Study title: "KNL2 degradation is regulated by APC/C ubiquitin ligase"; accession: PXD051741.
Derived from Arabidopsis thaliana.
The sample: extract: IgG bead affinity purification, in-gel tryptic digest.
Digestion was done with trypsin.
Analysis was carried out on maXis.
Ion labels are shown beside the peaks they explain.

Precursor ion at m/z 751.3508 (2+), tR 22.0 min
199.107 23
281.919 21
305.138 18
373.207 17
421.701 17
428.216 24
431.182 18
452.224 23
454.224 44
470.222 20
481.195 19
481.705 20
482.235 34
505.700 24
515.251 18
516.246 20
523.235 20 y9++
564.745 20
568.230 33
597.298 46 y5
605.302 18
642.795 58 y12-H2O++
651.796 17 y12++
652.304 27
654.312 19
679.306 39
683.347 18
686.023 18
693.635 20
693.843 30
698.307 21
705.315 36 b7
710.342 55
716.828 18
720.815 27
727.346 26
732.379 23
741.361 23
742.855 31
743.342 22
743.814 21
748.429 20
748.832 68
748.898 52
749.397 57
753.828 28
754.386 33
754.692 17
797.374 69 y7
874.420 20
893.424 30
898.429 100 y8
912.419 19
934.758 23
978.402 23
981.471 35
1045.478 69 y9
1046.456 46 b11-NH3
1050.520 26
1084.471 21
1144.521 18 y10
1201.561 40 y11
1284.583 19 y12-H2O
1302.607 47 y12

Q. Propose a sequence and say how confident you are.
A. AQTGVM(ox)TAETGTYR [firm, 99%]

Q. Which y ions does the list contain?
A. y5, y7, y8, y9, y10, y11 and y12.

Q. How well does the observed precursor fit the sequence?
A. The theoretical m/z is 751.3512, which gives an error of -0.5 ppm.

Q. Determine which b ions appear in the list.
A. b7.

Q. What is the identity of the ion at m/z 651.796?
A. The identity of the m/z 651.796 peak is y12++: the last 12 residues (TGVMTAETGTYR), charge 2+.